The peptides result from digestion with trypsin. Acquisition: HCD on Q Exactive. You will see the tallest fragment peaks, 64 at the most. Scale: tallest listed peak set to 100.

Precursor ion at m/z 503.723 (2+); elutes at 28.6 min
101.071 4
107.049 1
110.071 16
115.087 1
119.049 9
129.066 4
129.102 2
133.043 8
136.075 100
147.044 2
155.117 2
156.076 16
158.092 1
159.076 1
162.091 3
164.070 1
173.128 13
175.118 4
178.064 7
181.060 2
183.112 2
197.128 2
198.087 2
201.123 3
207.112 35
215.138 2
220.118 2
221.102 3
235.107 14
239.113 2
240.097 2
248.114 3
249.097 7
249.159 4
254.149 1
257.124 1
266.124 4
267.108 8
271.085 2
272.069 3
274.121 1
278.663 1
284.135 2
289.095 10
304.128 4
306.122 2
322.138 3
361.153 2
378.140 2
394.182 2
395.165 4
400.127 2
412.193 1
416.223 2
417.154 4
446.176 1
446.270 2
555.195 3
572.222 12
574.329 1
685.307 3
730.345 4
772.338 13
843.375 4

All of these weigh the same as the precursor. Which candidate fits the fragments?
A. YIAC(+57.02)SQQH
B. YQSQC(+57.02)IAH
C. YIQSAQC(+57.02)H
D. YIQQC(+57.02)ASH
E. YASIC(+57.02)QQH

Select E (YASIC(+57.02)QQH).

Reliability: 0.99
Fragment ions: {"imm. Y": 136.075, "a2": 207.112, "y1": 156.076, "imm. H": 110.071, "b2": 235.107, "y6": 772.338, "internal SI-28": 173.128, "y4": 572.222, "internal C(+57.02)Q": 289.095, "y2-17": 267.108, "imm. C(cam)": 133.043, "b3-18": 304.128, "internal C(+57.02)QQ": 417.154, "y7": 843.375, "y2-18": 266.124, "y3-17": 395.165, "imm. Q": 101.071, "b3": 322.138, "y5": 685.307, "internal SI": 201.123, "y4-17": 555.195, "internal SIC(+57.02)": 361.153, "y2": 284.135, "y3-18": 394.182, "internal SI-18": 183.112, "internal IC(+57.02)": 274.121, "internal AS": 159.076, "internal QQ": 257.124, "y3": 412.193}